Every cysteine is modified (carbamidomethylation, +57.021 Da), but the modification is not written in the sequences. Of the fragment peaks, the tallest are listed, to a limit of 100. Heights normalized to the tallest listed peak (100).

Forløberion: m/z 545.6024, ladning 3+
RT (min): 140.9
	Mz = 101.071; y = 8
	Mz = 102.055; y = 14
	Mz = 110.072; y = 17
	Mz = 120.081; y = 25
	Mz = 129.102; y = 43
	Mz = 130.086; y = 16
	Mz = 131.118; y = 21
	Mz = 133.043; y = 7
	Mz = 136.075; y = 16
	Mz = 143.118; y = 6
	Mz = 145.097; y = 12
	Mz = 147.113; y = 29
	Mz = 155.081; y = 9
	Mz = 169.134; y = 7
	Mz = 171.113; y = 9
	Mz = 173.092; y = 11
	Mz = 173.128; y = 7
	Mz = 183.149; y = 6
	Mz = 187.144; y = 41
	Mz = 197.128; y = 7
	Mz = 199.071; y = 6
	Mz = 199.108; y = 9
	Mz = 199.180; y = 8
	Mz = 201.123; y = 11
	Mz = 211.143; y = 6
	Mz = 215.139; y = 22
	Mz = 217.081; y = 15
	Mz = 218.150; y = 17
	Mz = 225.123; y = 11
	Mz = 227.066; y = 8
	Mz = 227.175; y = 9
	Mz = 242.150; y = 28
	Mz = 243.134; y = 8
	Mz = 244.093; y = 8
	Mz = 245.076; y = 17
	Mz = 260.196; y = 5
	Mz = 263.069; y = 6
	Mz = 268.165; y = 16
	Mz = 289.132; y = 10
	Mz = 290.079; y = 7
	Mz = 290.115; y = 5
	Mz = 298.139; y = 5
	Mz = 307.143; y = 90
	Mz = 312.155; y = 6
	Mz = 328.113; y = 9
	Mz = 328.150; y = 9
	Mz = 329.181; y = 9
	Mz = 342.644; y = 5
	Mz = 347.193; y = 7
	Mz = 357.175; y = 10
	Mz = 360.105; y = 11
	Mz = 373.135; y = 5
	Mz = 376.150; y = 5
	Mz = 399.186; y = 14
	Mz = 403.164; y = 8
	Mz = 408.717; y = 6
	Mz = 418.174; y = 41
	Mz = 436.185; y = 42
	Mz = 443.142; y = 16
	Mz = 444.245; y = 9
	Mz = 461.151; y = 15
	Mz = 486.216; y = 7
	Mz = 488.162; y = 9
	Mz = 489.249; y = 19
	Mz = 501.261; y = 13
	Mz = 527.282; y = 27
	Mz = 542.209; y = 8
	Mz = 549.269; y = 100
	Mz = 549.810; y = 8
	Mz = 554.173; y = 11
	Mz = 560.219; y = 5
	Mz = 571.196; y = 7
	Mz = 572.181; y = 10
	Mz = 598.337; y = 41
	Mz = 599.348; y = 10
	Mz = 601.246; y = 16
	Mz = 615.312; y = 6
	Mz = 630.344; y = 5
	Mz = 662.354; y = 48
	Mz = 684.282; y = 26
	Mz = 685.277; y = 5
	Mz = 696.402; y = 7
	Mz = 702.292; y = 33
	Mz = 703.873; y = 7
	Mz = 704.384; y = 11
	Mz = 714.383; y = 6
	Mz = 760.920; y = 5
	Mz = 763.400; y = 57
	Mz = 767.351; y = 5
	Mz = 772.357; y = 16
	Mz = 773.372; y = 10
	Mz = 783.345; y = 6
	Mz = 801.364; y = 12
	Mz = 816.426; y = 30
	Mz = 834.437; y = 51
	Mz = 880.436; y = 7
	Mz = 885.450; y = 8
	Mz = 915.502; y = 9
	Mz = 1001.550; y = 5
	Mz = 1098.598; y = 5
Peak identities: 147.113 is y1, 307.143 is y2, 436.185 is y3, 549.269 is y4, 662.354 is y5, 763.400 is y6, 834.437 is y7, 242.150 is b2, 357.175 is b3, 486.216 is b4, 601.246 is b5, 702.292 is b6, 801.364 is b7, 129.102 is y1-H2O, 130.086 is y1-NH3, 289.132 is y2-H2O, 290.115 is y2-NH3, 418.174 is y3-H2O, 816.426 is y7-H2O, 408.717 is y7-H2O(2+), 915.502 is y8-H2O, 225.123 is b2-NH3, 684.282 is b6-H2O, 783.345 is b7-H2O, 329.181 is a3, 143.118 is VA-CO internal, 145.097 is AT-CO internal, 155.081 is AT-H2O internal, 171.113 is VA internal, 173.092 is AT internal, 173.128 is TV-CO internal, 187.144 is TL-CO internal, 197.128 is TL-H2O internal, 199.071 is DT-H2O internal, 199.180 is LL-CO internal, 201.123 is TV internal, 215.139 is TL internal, 217.081 is DT internal, 227.066 is DE-H2O internal, 227.175 is LL internal, 243.134 is LE internal, 244.093 is QD internal, 245.076 is DE internal, 290.079 is EC internal, 360.105 is DED internal, 373.135 is QDE internal, 403.164 is LEC internal, 461.151 is DEDT internal, 488.162 is QDED internal, 101.071 is imm(Q), 102.055 is imm(E), 133.043 is imm(C(cam))
Sequence: LQDEDTVATLLECK
Est. probability: 99%
Calculated monoisotopic mass: 1633.7869 Da
Error: -0.9 ppm
Explained intensity: 67%
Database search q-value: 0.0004
Protein: 2',3'-cyclic-nucleotide 3'-phosphodiesterase (CNP, P09543)
Protein positions: 37-50
Protein's organism: Homo sapiens
Precursor neutral mass: 1633.785 Da
Cleavage: one end was not made by the enzyme
Order not shown by the fragments: L1-Q2

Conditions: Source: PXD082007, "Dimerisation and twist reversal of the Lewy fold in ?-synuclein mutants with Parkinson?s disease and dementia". Organism(s): Homo sapiens. Experimental condition: material: brain; extract: sarkosyl-insoluble fraction; method: label-free LC-MS/MS, Q Exactive Plus. Digestion was done with trypsin. Dissociation method: HCD.